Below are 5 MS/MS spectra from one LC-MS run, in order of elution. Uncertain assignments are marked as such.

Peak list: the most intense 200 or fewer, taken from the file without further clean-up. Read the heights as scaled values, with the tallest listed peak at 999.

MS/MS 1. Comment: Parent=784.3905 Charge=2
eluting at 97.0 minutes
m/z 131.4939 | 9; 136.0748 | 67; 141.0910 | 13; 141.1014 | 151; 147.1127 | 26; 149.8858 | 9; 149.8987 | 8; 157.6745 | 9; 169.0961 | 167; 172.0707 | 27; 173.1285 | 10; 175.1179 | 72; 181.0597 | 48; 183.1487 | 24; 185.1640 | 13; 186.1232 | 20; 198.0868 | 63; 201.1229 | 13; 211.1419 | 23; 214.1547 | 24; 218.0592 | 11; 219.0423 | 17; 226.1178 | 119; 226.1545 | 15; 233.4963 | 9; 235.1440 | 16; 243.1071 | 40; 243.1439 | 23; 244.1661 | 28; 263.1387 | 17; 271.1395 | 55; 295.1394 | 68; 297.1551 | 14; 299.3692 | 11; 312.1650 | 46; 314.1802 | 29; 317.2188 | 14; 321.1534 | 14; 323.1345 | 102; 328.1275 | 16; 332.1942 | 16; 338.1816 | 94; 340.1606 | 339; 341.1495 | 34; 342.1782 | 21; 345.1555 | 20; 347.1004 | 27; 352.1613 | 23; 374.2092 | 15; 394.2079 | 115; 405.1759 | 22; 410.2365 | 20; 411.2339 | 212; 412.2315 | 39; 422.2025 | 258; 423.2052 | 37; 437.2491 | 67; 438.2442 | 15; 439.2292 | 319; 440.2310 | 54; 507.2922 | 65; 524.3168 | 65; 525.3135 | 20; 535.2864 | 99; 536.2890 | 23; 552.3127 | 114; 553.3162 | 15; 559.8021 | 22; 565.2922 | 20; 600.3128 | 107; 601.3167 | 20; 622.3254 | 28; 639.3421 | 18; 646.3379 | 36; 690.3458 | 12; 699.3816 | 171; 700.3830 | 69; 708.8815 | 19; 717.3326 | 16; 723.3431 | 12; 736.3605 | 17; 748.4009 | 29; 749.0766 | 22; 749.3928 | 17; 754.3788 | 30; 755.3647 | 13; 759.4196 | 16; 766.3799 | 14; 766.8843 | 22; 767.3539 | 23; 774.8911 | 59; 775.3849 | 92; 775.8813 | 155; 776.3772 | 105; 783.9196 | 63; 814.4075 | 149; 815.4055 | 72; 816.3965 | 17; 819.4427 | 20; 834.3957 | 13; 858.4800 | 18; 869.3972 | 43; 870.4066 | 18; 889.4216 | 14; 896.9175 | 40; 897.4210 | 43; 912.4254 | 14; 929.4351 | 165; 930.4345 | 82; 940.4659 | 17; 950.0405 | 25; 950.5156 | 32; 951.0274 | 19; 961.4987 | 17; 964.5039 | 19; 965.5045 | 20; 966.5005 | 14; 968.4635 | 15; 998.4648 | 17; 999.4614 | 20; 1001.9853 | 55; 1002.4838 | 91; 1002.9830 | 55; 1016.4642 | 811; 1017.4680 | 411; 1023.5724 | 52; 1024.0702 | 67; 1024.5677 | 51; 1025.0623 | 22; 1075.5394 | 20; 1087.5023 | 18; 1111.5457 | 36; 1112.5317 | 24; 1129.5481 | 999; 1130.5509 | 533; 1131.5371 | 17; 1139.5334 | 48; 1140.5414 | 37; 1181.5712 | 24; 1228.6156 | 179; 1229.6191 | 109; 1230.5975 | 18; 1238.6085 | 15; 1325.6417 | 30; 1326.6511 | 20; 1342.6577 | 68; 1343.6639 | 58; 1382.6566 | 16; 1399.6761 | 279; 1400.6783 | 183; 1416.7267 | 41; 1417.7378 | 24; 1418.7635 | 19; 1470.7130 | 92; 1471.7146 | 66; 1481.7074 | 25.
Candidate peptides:
1. PAGNVLSDDVYVYR - 0.99
Cleavage: one end was not made by the enzyme
Identified fragments:
175.1179  y1+
338.1816  y2+
437.2491  y3+
600.3128  y4+
699.3816  y5+
814.4075  y6+
929.4351  y7+
1016.4642  y8+
1129.5481  y9+
1228.6156  y10+
1342.6577  y11+
1399.6761  y12+
1470.7130  y13+
169.0961  b2+
226.1178  b3+
340.1606  b4+
439.2292  b5+
552.3127  b6+
639.3421  b7+
869.3972  b9+
968.4635  b10+
1131.5371  b11+
1230.5975  b12+
321.1534  y2-NH3+
1111.5457  y9-H2O+
1112.5317  y9-NH3+
1325.6417  y11-NH3+
1382.6566  y12-NH3+
323.1345  b4-NH3+
422.2025  b5-NH3+
535.2864  b6-NH3+
736.3605  b8-H2O+
141.1014  a2+
312.1650  a4+
411.2339  a5+
524.3168  a6+
940.4659  a10+
775.3849  prec-H2O++
775.8813  prec-NH3++
172.0707  int. GN
173.1285  int. LS-CO
201.1229  int. LS
235.1440  int. VY-CO
243.1071  int. AGN
263.1387  int. VY
271.1395  int. GNV
342.1782  int. AGNV
136.0748  imm Y
423.2052  b5-NH3+ M+1
440.2310  b5+ M+1
536.2890  b6-NH3+ M+1
553.3162  b6+ M+1
601.3167  y4+ M+1
700.3830  y5+ M+1
776.3772  prec-NH3++ M+1
815.4055  y6+ M+1
870.4066  b9+ M+1
930.4345  y7+ M+1
1017.4680  y8+ M+1
1130.5509  y9+ M+1
1229.6191  y10+ M+1
1326.6511  y11-NH3+ M+1
1343.6639  y11+ M+1
1400.6783  y12+ M+1
1471.7146  y13+ M+1

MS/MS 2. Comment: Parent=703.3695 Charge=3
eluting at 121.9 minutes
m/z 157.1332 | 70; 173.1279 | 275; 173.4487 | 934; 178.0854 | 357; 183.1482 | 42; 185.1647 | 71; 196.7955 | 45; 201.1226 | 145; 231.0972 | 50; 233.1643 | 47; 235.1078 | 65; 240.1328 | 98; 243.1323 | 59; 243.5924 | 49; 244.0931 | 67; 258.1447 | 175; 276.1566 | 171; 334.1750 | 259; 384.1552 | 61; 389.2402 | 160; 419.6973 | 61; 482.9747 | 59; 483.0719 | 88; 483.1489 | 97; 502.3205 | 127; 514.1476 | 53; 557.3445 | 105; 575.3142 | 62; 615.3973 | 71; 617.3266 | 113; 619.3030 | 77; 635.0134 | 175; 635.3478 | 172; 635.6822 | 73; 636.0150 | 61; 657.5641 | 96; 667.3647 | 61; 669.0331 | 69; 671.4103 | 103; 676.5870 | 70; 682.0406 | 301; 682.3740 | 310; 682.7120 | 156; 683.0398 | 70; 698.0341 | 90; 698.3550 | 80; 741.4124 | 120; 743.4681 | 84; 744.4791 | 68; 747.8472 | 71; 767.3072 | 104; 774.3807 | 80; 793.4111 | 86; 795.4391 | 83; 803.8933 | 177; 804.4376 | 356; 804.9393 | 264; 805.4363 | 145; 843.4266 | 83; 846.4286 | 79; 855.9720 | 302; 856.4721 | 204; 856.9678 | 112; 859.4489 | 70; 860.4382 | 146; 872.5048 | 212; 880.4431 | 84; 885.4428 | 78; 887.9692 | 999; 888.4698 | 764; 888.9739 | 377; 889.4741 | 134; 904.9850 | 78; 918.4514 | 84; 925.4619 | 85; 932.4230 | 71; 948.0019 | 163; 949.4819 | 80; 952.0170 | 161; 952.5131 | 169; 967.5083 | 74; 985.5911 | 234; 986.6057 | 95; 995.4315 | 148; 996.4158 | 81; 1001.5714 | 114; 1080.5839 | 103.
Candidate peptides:
1. FK[+58.0055]GNM[+15.9949]DVEKLEQIILEK - 0.65
Identified fragments:
276.1566  y2+
389.2402  y3+
502.3205  y4+
615.3973  y5+
743.4681  y6+
872.5048  y7+
985.5911  y8+
557.3445  y9++
671.4103  y11++
859.4489  y14++
887.9692  y15++
334.1750  b2+
767.3072  b6+
384.1552  b6++
995.4315  b8+
803.8933  b13++
860.4382  b14++
258.1447  y2-H2O+
855.9720  y15-CH4SO++
682.0406  prec-CH4SO+++
682.3740  prec-CH4SO+++ M+1
682.7120  prec-CH4SO+++ M+2
856.4721  y15-CH4SO++ M+1
856.9678  y15-CH4SO++ M+2
888.4698  y15++ M+1
888.9739  y15++ M+2
889.4741  y15++ M+3

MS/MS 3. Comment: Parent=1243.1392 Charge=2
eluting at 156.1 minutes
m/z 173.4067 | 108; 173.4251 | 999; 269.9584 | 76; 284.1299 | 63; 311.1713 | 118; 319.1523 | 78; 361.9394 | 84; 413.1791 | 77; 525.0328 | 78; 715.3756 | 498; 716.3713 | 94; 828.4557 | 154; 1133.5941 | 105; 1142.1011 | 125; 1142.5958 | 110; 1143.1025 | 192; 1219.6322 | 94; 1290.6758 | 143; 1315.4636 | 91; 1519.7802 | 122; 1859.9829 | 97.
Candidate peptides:
1. SNPGGVLNGAVDIADYLLPDNLTR isolated at M+1 - 0.90
Identified fragments:
715.3756  y6+
828.4557  y7+
1219.6322  y10+
1290.6758  y11+
1859.9829  y17+
1142.1011  y22++
413.1791  b5+
1133.5941  y22-NH3++
311.1713  int. PGGV
1142.5958  y22++ M+1
1143.1025  y22++ M+2

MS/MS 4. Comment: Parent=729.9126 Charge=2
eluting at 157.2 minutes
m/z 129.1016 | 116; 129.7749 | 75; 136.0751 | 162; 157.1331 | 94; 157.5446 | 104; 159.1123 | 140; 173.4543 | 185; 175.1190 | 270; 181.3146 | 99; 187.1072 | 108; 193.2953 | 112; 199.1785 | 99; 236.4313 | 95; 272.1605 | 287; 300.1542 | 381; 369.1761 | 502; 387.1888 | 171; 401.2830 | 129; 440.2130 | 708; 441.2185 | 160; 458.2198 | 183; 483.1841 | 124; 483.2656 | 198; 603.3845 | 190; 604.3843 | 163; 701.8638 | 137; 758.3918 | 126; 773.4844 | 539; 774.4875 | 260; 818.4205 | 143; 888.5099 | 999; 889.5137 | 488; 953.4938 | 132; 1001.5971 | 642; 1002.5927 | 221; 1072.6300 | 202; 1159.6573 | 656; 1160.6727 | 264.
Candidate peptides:
1. [+27.9949]-TGISAIDGLTTLIR - 0.85
Identified fragments:
175.1190  y1+
401.2830  y3+
603.3845  y5+
773.4844  y7+
888.5099  y8+
1001.5971  y9+
1072.6300  y10+
1159.6573  y11+
300.1542  b3+
387.1888  b4+
458.2198  b5+
369.1761  b4-H2O+
440.2130  b5-H2O+
272.1605  a3+
441.2185  b5-H2O+ M+1
774.4875  y7+ M+1
889.5137  y8+ M+1
1002.5927  y9+ M+1

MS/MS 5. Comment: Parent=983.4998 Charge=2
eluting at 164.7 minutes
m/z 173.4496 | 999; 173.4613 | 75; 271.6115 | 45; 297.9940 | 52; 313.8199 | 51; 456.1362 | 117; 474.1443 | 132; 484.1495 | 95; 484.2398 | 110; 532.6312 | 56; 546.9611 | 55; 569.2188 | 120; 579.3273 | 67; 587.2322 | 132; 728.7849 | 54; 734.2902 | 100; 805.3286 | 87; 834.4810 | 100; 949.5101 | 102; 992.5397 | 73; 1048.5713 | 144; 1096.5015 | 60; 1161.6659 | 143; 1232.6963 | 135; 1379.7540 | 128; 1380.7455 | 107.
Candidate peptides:
1. [+27.9949]-GGDDTLFALVDGVVKFER - 0.35
Identified fragments:
579.3273  y4+
834.4810  y7+
949.5101  y8+
1048.5713  y9+
1161.6659  y10+
1232.6963  y11+
1379.7540  y12+
474.1443  b5+
587.2322  b6+
734.2902  b7+
805.3286  b8+
456.1362  b5-H2O+
569.2188  b6-H2O+
1380.7455  y12+ M+1

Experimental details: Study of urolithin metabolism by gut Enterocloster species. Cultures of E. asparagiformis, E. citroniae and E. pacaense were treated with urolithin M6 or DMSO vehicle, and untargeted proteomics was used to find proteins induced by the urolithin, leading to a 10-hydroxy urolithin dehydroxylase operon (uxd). Conditions of this sample: material: cell lysate; treatment: vehicle (DMSO); time: 4 h. Protein cleavage by trypsin. Which instrument? Orbitrap Fusion.